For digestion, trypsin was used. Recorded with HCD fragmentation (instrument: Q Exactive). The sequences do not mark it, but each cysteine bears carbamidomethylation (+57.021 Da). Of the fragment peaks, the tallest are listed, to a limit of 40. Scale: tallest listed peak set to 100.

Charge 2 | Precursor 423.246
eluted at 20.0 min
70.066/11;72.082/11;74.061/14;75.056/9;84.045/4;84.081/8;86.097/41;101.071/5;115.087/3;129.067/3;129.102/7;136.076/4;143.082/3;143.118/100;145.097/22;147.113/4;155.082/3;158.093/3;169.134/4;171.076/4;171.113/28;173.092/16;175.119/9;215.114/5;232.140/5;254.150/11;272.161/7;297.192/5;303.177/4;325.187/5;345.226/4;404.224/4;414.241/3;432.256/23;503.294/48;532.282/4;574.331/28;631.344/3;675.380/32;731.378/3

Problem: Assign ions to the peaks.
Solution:
74.061,T immonium
86.097,L/I immonium
115.087,int. AA-CO
143.082,int. AA
143.118,a2
145.097,int. TA-CO
155.082,int. TA-H2O
158.093,y1-NH3
171.113,b2
173.092,int. TA
175.119,y1
215.114,y2-NH3
232.140,y2
254.150,b3-H2O
272.161,b3
325.187,b4-H2O
345.226,y3
432.256,y4
503.294,y5
574.331,y6
675.380,y7

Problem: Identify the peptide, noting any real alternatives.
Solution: GITAASLGR, probability 99%

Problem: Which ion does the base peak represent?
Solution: Peak m/z 143.118 -> a2: the first 2 residues (GI), charge 1+, minus CO.